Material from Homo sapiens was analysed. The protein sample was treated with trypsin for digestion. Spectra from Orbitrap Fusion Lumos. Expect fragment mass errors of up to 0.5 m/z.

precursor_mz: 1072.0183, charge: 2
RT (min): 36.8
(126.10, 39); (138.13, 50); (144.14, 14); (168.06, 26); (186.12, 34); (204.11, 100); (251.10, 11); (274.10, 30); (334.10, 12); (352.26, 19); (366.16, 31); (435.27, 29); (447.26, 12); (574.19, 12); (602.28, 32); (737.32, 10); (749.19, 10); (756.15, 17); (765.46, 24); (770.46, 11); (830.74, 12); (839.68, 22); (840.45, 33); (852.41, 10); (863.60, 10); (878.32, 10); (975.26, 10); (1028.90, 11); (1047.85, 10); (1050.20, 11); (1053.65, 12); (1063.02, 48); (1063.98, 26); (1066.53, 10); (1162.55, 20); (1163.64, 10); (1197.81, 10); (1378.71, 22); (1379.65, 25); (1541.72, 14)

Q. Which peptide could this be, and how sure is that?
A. SYTIHYSEQGVEWKPYR
P(correct): 99%

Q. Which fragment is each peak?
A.
435.27 y3
1162.55 y9
1378.71 y11
1541.72 y12
251.10 b2
352.26 b3
602.28 b5
765.46 b6
852.41 b7
334.10 b3-H2O
447.26 b4-H2O
737.32 a6
1063.02 precursor-H2O²⁺
1163.64 y9+i